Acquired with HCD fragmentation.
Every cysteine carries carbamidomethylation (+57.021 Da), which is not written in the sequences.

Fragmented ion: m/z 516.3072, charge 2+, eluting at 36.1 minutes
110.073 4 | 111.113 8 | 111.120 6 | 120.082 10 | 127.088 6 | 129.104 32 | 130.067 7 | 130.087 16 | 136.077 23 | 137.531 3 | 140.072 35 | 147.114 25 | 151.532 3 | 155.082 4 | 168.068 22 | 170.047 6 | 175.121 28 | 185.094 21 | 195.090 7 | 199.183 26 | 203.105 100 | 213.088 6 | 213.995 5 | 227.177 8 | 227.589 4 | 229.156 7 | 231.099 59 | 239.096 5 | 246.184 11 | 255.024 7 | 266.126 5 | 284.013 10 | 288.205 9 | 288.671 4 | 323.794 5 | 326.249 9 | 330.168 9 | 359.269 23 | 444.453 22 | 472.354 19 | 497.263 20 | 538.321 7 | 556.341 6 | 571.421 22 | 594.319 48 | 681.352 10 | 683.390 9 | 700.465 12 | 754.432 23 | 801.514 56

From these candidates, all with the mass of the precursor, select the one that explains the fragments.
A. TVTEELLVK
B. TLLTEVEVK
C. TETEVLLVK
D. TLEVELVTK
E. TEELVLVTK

Option C.

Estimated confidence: 0.99
Peak annotations: 129.104 [y1-H2O] | 130.087 [y1-NH3] | 147.114 [y1] | 199.183 [internal-LL-CO] | 203.105 [a2] | 213.088 [b2-H2O] | 227.177 [internal-LL] | 229.156 [y2-NH3] | 231.099 [b2] | 246.184 [y2] | 326.249 [internal-VLL] | 330.168 [internal-TEV] | 359.269 [y3] | 472.354 [y4] | 571.421 [y5] | 700.465 [y6] | 801.514 [y7]